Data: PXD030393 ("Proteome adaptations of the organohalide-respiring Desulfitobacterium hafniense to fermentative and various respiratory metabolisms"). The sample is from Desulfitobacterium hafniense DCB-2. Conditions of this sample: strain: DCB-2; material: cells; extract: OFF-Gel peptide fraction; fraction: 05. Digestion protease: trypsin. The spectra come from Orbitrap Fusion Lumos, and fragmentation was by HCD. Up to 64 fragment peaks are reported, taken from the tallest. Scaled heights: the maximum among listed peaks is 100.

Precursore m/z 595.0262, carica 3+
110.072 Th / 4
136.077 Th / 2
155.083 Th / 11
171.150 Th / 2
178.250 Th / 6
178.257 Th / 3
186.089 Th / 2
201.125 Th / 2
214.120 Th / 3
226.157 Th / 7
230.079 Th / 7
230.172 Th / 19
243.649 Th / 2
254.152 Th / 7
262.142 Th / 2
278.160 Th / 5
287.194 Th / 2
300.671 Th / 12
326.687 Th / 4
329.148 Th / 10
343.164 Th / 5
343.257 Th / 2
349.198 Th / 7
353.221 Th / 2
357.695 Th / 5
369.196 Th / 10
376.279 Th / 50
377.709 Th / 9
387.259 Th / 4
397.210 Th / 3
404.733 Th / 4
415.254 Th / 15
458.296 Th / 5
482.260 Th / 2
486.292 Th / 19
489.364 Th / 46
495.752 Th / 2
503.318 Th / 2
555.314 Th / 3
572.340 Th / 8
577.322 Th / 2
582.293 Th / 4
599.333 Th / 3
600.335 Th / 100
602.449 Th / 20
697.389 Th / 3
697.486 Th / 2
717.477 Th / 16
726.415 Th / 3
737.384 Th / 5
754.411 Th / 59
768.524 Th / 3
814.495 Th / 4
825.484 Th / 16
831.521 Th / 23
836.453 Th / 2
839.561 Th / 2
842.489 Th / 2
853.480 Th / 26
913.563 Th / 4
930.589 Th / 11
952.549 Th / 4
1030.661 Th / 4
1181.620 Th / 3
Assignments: y1+ = 376.279, y2+ = 489.364, y3+ = 602.449, y4+ = 717.477, y5+ = 831.521, y6+ = 930.589, b1+ = 287.194, b2+ = 415.254, b3+ = 486.292, b4+ = 600.335, b5+ = 697.389, b6+ = 754.411, b7+ = 853.480, b8+ = 952.549, b10+ = 1181.620, y5-NH3+ = 814.495, y6-NH3+ = 913.563, b6-NH3+ = 737.384, b7-NH3+ = 836.453, a2+ = 387.259, a3+ = 458.296, a4+ = 572.340, a6+ = 726.415, a7+ = 825.484, internal PG = 155.083, internal AN = 186.089, internal VN = 214.120, internal ND = 230.079, internal PGV = 254.152, internal VND = 329.148, internal NDL = 343.164, internal PGVV = 353.221, internal PGVVND = 582.293, intact tag = 230.172
Ranking:
1. [TMT6plex]-GQANPGVVNDLLK[TMT6plex] [0.99]
Modifications: a TMT 6/10/11-plex tag on the N-terminus and a TMT 6/10/11-plex tag on K13 | Elemental formula: C73[13C]8H137N19[15N]2O23 | Precursor error: +9.1 ppm | Matched intensity: 82% | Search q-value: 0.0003 | Protein's organism: Desulfitobacterium hafniense | Stretches of unproven order: none